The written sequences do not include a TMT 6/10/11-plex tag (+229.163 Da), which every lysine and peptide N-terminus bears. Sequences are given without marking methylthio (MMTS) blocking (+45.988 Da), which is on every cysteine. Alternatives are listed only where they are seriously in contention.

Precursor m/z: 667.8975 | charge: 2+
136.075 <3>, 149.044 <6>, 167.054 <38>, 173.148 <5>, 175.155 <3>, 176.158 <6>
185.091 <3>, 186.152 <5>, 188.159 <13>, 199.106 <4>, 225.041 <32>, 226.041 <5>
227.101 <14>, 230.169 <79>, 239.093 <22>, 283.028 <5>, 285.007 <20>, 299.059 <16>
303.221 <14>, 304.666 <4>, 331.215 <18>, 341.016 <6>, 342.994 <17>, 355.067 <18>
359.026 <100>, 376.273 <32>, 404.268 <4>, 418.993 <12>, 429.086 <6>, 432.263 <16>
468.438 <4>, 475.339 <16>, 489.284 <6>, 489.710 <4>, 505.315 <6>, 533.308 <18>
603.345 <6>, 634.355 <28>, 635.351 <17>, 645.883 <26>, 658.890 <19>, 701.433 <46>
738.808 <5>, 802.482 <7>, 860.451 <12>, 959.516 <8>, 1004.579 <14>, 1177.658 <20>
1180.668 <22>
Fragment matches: tag ion 230.169 | y4 701.433 | y1 376.273 | b4 634.355 | p-H2O^2+ 658.890 | b1 331.215 | b3 533.308 | y2 475.339 | b2 432.263 | a1 303.221 | y7 1004.579 | b6 860.451 | b7 959.516 | y5 802.482 | a3 505.315 | a2 404.268
What it could be:
1. TTTTPEVK 99%
Chemical formula: C53[13C]8H105N11[15N]2O19
Monoisotopic mass: 1333.7859 Da
Error: -4.1 ppm
Share of listed intensity explained: 42%
Cleavages seen: 6 of 7
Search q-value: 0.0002
Stretches of unproven order: P5-E6

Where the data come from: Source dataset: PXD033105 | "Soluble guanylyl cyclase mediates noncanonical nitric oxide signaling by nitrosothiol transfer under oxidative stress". Species listed for the study: Mus musculus and Rattus norvegicus. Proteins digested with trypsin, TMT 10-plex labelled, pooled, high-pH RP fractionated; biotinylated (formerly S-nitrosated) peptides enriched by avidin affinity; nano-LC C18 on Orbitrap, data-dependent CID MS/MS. Digestion was done with trypsin. The data come from Q Exactive HF.